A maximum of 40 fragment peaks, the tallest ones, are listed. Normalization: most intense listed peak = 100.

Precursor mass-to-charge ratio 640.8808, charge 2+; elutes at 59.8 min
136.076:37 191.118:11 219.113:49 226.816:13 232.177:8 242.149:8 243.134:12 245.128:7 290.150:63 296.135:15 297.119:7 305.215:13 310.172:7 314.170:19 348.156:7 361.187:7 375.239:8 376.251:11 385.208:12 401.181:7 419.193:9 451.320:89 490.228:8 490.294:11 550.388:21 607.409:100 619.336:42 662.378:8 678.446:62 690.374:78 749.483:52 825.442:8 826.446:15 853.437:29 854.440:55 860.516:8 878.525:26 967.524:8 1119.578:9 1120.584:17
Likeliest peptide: FAALEAAGVK(tmtpro)
P(correct): 99%
PTMs: a TMTpro tag on K10 | Formula: C53[13C]7H98N12[15N]2O16 | Matched intensity: 55% | Cleavages seen: 8 of 9 | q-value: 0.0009 | Neutral mass: 1279.747 Da | Stretches of unproven order: F1-A2
Assigned peaks: {"451.320": "y1", "550.388": "y2", "607.409": "y3", "678.446": "y4", "749.483": "y5", "878.525": "y6", "219.113": "b2", "290.150": "b3", "860.516": "y6-H2O", "191.118": "a2", "243.134": "LE internal", "314.170": "ALE internal", "385.208": "AALE internal", "305.215": "tag ion"}

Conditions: Proteins were subjected to digestion with trypsin. The data come from Orbitrap Fusion Lumos.